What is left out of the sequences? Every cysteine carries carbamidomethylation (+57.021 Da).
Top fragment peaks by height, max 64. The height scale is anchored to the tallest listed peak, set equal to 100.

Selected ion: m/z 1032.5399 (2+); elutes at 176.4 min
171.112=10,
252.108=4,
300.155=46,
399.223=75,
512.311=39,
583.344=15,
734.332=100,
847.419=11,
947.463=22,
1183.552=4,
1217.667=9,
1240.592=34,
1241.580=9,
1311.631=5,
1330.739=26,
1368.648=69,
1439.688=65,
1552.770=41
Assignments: 734.332 y7, 847.419 y8, 1240.592 y13, 1311.631 y14, 1368.648 y15, 1439.688 y16, 1552.770 y17, 171.112 b2, 300.155 b3, 399.223 b4, 512.311 b5, 1217.667 b14, 1330.739 b15
Candidate sequences:
#1 GIEVIIAGAGGAAHLPGMCAAK [99%]
Calculated monoisotopic mass: 2063.0656 Da
Share of listed intensity explained: 91%
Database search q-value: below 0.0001
Organism: Pseudomonas putida

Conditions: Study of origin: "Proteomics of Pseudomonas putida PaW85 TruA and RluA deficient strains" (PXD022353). The biological source of the sample is Pseudomonas putida KT2440. The sample: strain: PaW85 (KT2440 isogenic); material: whole cells; genotype: wild type; medium: M9 glucose + casamino acids; time: mid-log phase. Protein digestion was performed with trypsin. Spectra from LTQ Orbitrap XL.